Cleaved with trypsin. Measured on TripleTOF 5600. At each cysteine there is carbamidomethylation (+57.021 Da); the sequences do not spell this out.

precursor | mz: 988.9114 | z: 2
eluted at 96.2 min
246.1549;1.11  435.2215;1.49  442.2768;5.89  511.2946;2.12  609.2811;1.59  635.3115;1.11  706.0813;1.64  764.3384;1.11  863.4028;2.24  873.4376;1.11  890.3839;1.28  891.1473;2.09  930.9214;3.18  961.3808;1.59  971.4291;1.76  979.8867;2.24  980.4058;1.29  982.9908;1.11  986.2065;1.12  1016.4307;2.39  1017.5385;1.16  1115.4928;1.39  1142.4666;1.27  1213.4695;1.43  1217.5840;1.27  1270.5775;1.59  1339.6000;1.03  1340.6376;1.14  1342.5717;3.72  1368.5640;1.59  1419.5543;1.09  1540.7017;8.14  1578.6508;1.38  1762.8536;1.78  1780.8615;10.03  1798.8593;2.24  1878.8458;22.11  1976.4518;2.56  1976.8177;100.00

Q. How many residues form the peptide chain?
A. 17 residues in total.

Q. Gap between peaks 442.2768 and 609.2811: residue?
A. gap=167.0043; residue=serine (S) with phosphorylation; residue mass=166.9984

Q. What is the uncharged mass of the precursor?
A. M = (m/z − 1.00728) × 2 = 1975.808 Da.

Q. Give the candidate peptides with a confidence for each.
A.
1) ASLYEAEHDGS[Phospho]KS[Phospho]PVAR (99%)

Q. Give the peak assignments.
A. 246.1549 = y2, 442.2768 = y4, 609.2811 = y5, 961.3808 = y8, 1213.4695 = y10, 435.2215 = b4, 635.3115 = b6, 764.3384 = b7, 1016.4307 = b9, 1368.5640 = b12, 511.2946 = y5-98, 863.4028 = y8-98, 1115.4928 = y10-98, 1142.4666 = b11-98, 1270.5775 = b12-98, 979.8867 = parent-18^2, 980.4058 = parent-17^2, 1976.8177 = parent